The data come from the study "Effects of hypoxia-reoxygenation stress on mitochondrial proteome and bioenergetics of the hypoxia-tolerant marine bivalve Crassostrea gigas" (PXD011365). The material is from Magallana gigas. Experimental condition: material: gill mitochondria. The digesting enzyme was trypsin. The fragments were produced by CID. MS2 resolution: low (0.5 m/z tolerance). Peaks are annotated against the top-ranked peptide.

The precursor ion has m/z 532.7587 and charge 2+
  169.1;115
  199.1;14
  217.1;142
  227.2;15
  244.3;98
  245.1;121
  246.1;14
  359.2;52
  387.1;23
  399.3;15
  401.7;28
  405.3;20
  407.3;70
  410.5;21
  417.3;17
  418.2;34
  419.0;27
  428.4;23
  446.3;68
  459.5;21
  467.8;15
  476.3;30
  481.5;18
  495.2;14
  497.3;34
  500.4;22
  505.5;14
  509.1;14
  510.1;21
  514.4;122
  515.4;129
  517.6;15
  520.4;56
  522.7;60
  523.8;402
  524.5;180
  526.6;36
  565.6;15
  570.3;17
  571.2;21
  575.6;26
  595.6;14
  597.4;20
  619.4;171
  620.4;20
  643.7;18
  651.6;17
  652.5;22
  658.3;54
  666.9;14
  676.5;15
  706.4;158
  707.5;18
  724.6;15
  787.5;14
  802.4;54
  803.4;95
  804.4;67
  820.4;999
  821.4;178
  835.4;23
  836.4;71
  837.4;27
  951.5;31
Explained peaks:
244.3 → y_2 +PK
407.3 → y_3 +Y
619.4 → y_5 +PD
706.4 → y_6 +S
820.4 → y_7 +N
951.5 → y_8 +M
476.3 → y_8^2+
245.1 → b_2 +LM
359.2 → b_3 +N
446.3 → b_4 +S
658.3 → b_6 +PD
802.4 → y_7-H2O
428.4 → b_4-H2O
217.1 → a_2
515.4 → a_5
803.4 → b_7-H2O or y_7-NH3
523.8 → prec-H2O^2+
620.4 → y_5 M+1
707.5 → y_6 M+1
Candidate peptides:
#1 LMNSPDYPK	near certain
Mods: none; Calculated mass: 1063.5008 Da; Precursor error: +1.9 ppm; Explained intensity: 63%; Cleavages seen: 6 of 8; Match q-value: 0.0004; Observed mass: 1063.503 Da; Order taken from the database: P5-D6, P8-K9